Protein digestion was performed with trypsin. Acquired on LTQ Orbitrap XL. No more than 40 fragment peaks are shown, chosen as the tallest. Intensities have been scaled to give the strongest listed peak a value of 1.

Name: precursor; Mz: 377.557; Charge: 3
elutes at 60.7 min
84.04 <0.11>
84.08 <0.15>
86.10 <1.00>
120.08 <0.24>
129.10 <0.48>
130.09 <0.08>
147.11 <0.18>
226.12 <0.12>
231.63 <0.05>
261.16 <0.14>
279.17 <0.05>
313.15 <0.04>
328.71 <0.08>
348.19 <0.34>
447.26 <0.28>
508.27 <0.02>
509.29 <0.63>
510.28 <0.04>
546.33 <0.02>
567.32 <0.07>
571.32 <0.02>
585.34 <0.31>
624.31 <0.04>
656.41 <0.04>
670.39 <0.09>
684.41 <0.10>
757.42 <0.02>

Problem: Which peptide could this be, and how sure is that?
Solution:
#1 IDRLSVVSNK 99%

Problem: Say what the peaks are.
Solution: y1 at 147.11, y2 at 261.16, y3 at 348.19, y4 at 447.26, y5 at 546.33, y9(2+) at 509.29, b5 at 585.34, b6 at 684.41, y1-H2O at 129.10, y1-NH3 at 130.09, a6 at 656.41, immonium K-NH3 at 84.08, immonium L/I at 86.10

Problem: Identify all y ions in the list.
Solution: y1, y2, y3, y4, y5 and y9.

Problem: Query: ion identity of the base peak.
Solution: The signal at m/z 86.10 is annotated immonium L/I: the immonium ion of leucine or isoleucine.

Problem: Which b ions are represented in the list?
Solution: b5 and b6.

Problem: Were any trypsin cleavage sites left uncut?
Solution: The peptide has 1, after R3.